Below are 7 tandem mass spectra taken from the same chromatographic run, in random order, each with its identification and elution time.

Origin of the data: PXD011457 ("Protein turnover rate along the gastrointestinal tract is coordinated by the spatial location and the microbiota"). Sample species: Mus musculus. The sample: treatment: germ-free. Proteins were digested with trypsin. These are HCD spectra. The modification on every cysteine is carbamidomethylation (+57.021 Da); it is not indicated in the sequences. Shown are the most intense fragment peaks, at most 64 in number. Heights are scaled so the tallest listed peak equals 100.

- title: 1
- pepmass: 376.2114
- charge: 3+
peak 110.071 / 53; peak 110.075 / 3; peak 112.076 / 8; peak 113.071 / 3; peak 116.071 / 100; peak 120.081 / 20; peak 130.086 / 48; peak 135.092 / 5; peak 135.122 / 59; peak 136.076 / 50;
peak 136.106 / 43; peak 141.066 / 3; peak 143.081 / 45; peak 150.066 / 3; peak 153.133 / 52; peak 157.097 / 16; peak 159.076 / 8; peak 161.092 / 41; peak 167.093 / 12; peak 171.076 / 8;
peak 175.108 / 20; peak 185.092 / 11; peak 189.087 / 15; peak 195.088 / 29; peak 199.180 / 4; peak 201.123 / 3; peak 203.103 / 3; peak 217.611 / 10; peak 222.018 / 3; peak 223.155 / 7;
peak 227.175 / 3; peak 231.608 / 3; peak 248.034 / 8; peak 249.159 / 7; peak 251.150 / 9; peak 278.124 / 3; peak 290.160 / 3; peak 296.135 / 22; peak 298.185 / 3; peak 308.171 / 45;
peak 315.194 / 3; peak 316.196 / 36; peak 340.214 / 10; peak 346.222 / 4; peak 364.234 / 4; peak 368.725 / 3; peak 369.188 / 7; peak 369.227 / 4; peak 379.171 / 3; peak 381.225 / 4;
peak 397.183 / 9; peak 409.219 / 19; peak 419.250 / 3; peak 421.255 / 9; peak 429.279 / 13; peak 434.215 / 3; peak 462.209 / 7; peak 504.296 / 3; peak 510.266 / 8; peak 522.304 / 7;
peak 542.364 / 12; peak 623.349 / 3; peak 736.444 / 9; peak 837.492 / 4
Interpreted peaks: 153.133 (y1 +K(+6)), 316.196 (y2 +Y), 429.279 (y3 +I), 542.364 (y4 +L), 340.214 (y5^2 +H), 736.444 (y6 +G), 368.725 (y6^2), 837.492 (y7 +T), 419.250 (y7^2), 189.087 (b2 +ST), 135.122 (y1-18), 136.106 (y1-17), 298.185 (y2-18), 171.076 (b2-18), 161.092 (a2), 278.124 (int(TGH-18)), 296.135 (int(TGH)), 308.171 (int(GHL)), 364.234 (int(HLI)), 397.183 (int(TTGH)), 409.219 (int(TGHL)), 421.255 (int(GHLI)), 110.071 (imm(H)), 136.076 (imm(Y))
Possible identities:
- STTTGHLIYK(+6) (99%)
tR = 17.9 min

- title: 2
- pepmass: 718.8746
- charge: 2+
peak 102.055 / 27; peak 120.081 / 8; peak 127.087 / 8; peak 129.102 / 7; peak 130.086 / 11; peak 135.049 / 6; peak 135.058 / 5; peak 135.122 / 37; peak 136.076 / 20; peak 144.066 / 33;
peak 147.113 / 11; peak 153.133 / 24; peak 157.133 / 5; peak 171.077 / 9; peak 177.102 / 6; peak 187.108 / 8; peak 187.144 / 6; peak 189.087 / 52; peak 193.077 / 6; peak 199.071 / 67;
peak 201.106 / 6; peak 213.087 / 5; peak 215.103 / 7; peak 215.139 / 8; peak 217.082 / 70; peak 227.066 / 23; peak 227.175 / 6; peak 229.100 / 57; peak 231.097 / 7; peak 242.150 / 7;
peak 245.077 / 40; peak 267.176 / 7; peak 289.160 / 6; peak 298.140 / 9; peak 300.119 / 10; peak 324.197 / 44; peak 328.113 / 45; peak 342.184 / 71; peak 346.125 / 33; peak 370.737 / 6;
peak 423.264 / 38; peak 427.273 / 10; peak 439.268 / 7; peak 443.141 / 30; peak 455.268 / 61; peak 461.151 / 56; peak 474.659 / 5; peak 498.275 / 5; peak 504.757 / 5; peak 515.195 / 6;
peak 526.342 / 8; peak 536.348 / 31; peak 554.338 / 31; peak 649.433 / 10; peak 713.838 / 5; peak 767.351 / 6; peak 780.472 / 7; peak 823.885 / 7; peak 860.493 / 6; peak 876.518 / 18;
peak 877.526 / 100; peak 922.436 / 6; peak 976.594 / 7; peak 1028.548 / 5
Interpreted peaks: 153.133 (y1 +K(+6)), 267.176 (y2 +N), 324.197 (y3 +G), 423.264 (y4 +V), 536.348 (y5 +L), 649.433 (y6 +I), 780.472 (y7 +M), 877.526 (y8 +P), 439.268 (y8^2), 976.594 (y9 +V), 217.082 (b2 +DT), 346.125 (b3 +E), 461.151 (b4 +D), 135.122 (y1-18), 860.493 (y8-17), 199.071 (b2-18), 328.113 (b3-18), 443.141 (b4-18), 189.087 (a2), 187.108 (int(DV-28)), 201.106 (int(PM-28)), 213.087 (int(TE-18)), 215.103 (int(DV)), 227.066 (int(ED-18)), 227.175 (int(IL)), 229.100 (int(PM)), 231.097 (int(TE)), 245.077 (int(ED)), 342.184 (int(PMI)), 455.268 (int(PMIL)), 554.338 (int(PMILV)), 102.055 (imm(E))
Possible identities:
- DTEDVPMILVGNK(+6) (99%)
tR = 51.4 min

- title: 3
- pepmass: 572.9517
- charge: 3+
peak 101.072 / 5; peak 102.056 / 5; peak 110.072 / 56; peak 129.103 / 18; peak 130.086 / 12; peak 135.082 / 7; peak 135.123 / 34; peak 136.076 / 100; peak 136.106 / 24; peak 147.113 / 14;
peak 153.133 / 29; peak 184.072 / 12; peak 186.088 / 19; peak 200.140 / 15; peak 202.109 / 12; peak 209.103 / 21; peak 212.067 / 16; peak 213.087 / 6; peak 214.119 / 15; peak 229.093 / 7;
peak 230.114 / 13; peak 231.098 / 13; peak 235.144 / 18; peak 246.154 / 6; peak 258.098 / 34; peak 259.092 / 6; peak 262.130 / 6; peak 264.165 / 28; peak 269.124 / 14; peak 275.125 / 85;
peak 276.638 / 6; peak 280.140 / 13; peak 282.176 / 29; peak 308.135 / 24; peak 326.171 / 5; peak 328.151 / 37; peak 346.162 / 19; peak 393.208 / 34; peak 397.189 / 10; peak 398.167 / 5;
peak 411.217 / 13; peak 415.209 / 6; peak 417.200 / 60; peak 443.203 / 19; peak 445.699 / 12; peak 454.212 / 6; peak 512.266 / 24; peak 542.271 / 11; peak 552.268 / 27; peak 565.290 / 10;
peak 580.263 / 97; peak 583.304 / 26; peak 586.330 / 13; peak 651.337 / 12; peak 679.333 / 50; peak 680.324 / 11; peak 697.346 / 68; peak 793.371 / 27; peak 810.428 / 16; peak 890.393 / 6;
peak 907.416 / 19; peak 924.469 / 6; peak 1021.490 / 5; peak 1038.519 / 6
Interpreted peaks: 153.133 (y1 +K(+6)), 282.176 (y2 +E), 411.217 (y3 +E), 512.266 (y4 +T), 583.304 (y5 +A), 697.346 (y6 +N), 810.428 (y7 +L), 924.469 (y8 +N), 1038.519 (y9 +N), 275.125 (b2 +HH), 346.162 (b3 +A), 417.200 (b4 +A), 209.103 (b4^2), 580.263 (b5 +Y), 679.333 (b6 +V), 793.371 (b7 +N), 397.189 (b7^2), 907.416 (b8 +N), 454.212 (b8^2), 135.123 (y1-18), 136.106 (y1-17), 264.165 (y2-18), 393.208 (y3-18), 565.290 (y5-18), 680.324 (y6-17), 1021.490 (y9-17), 328.151 (b3-18), 890.393 (b8-17), 445.699 (b8-17^2), 552.268 (a5), 651.337 (a6), 186.088 (int(NA)), 213.087 (int(TE-18)), 214.119 (int(VN)), 229.093 (int(NN)), 231.098 (int(TE)), 259.092 (int(EE)), 280.140 (int(HAA)), 443.203 (int(HAAY)), 102.056 (imm(E)), 110.072 (imm(H)), 136.076 (imm(Y))
Possible identities:
- HHAAYVNNLNATEEK(+6) (99%)
tR = 18.3 min

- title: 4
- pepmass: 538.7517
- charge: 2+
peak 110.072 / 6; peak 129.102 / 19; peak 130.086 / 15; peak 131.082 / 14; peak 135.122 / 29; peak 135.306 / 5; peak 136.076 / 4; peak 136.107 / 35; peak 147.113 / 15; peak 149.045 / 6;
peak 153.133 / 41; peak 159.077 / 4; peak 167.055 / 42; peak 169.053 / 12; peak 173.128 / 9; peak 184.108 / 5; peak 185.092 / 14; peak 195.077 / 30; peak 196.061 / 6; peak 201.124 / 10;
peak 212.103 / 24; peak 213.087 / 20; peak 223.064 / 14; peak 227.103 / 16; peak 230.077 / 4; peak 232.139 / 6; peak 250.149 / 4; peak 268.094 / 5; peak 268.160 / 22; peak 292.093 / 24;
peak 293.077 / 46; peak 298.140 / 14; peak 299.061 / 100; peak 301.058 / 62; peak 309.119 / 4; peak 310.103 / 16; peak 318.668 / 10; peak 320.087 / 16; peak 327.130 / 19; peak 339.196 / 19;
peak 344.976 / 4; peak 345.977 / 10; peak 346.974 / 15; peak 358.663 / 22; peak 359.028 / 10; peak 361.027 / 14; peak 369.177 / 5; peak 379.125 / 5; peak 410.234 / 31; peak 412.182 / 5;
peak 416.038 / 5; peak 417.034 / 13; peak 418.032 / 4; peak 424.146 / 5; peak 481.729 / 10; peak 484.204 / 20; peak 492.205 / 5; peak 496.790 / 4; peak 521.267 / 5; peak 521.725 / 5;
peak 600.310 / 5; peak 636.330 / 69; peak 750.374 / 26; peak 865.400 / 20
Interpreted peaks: 153.133 (y1 +K(+6)), 268.160 (y2 +D), 339.196 (y3 +A), 410.234 (y4 +A), 636.330 (y6 +PE), 318.668 (y6^2), 750.374 (y7 +N), 865.400 (y8 +D), 481.729 (y9^2 +P), 212.103 (b2 +NP), 327.130 (b3 +D), 135.122 (y1-18), 136.107 (y1-17), 250.149 (y2-18), 521.267 (y5-18), 195.077 (b2-17), 309.119 (b3-18), 310.103 (b3-17), 424.146 (b4-17), 184.108 (a2), 298.140 (int(PEA)), 369.177 (int(PEAA)), 412.182 (int(NPEA)), 484.204 (int(PEAAD))
Possible identities:
- NPDNPEAADK(+6) (99%)
tR = 8.2 min

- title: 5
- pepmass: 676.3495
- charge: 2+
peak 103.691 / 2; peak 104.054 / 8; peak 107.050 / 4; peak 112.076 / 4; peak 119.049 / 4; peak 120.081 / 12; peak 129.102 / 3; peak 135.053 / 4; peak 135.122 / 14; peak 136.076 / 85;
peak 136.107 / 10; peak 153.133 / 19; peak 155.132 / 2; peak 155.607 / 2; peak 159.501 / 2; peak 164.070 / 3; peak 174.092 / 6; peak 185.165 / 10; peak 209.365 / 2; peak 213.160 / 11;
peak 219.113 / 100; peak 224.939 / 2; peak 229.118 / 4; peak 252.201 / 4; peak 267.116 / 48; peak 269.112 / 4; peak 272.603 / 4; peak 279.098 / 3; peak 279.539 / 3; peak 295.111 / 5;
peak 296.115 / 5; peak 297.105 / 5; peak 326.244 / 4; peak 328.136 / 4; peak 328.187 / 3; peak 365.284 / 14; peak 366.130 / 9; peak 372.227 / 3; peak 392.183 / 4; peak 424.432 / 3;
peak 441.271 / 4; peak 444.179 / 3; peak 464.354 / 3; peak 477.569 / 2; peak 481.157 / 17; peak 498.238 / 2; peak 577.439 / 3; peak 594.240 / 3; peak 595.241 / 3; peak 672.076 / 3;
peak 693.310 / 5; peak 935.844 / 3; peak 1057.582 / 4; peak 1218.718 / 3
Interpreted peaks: 153.133 (y1 +K(+6)), 252.201 (y2 +V), 365.284 (y3 +L), 464.354 (y4 +V), 577.439 (y5 +I), 1057.582 (y9), 295.111 (b2 +YM), 135.122 (y1-18), 136.107 (y1-17), 267.116 (a2), 185.165 (int(IV-28)), 213.160 (int(IV)), 229.118 (int(DI)), 279.098 (int(YD)), 326.244 (int(IVL)), 328.187 (int(DIV)), 366.130 (int(DSY)), 392.183 (int(YDI)), 441.271 (int(DIVL)), 481.157 (int(DSYD)), 104.054 (imm(M)), 136.076 (imm(Y))
Possible identities:
- YMDSYDIVLVK(+6) (99%)
tR = 52.9 min

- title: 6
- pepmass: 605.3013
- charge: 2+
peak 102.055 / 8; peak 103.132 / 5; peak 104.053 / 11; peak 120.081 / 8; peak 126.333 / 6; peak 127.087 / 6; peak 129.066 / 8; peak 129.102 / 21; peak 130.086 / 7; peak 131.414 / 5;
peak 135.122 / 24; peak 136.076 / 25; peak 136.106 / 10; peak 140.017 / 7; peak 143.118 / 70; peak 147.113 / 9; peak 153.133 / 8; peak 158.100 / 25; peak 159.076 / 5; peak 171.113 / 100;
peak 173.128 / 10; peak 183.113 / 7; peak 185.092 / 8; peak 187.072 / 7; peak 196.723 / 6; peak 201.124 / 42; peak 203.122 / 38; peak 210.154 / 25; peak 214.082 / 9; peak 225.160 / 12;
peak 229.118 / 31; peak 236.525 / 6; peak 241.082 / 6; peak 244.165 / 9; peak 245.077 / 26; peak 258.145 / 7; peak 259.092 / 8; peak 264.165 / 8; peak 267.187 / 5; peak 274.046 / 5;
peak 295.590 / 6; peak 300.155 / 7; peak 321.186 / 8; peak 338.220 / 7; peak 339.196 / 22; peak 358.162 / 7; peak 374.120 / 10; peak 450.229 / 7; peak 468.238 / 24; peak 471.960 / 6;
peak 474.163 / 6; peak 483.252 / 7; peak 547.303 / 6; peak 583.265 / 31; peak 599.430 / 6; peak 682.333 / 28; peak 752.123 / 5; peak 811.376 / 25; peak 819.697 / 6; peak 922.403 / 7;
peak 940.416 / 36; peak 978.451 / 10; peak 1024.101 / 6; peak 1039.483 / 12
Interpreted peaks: 153.133 (y1 +K(+6)), 210.154 (y2 +G), 339.196 (y3 +E), 468.238 (y4 +E), 583.265 (y5 +D), 682.333 (y6 +V), 811.376 (y7 +E), 940.416 (y8 +E), 1039.483 (y9 +V), 171.113 (b2 +VA), 135.122 (y1-18), 136.106 (y1-17), 321.186 (y3-18), 450.229 (y4-18), 922.403 (y8-18), 143.118 (a2), 159.076 (int(EG-28)), 187.072 (int(EG)), 201.124 (int(VE-28)), 229.118 (int(VE)), 241.082 (int(EE-18)), 245.077 (int(DE)), 259.092 (int(EE)), 300.155 (int(AVE)), 358.162 (int(VEE)), 374.120 (int(DEE)), 102.055 (imm(E))
Possible identities:
- VAVEEVDEEGK(+6) (99%)
tR = 22.0 min

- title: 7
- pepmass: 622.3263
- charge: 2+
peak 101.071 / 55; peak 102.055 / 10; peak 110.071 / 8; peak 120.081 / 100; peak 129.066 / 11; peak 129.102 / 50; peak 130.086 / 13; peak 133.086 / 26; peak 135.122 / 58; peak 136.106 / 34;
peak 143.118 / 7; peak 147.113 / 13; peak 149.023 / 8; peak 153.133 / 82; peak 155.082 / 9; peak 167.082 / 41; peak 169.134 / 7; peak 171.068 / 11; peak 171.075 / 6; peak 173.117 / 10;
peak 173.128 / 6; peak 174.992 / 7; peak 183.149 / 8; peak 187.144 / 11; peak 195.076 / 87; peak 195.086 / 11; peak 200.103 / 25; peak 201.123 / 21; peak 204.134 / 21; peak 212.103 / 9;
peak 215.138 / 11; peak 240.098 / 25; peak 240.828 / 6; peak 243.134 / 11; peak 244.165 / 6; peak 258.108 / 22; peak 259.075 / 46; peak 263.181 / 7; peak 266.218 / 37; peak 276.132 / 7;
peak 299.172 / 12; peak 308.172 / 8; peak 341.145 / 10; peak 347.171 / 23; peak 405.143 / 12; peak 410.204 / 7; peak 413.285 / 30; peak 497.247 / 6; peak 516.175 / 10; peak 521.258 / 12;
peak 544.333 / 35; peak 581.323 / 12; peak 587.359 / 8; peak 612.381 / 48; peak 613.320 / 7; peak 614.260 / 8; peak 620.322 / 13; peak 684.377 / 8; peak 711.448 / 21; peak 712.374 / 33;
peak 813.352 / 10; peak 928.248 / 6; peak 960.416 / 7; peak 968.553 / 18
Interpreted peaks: 153.133 (y1 +K(+6)), 266.218 (y2 +L), 413.285 (y3 +F), 612.381 (y5 +AQ), 711.448 (y6 +V), 968.553 (y8 +EQ), 405.143 (b3 +QM(ox)E), 135.122 (y1-18), 136.106 (y1-17), 212.103 (b2-64), 259.075 (b2-17), 341.145 (b3-64), 516.175 (b4-17), 614.260 (b5-18), 813.352 (b7-18), 960.416 (b8-18), 101.071 (a1), 613.320 (precursor-18^2), 200.103 (int(AQ)), 240.098 (int(EQ-18)), 258.108 (int(EQ)), 276.132 (int(QF)), 299.172 (int(QVA)), 347.171 (int(AQF)), 102.055 (imm(E)), 120.081 (imm(F))
Possible identities:
- QM(ox)EQVAQFLK(+6) (99%)
tR = 38.7 min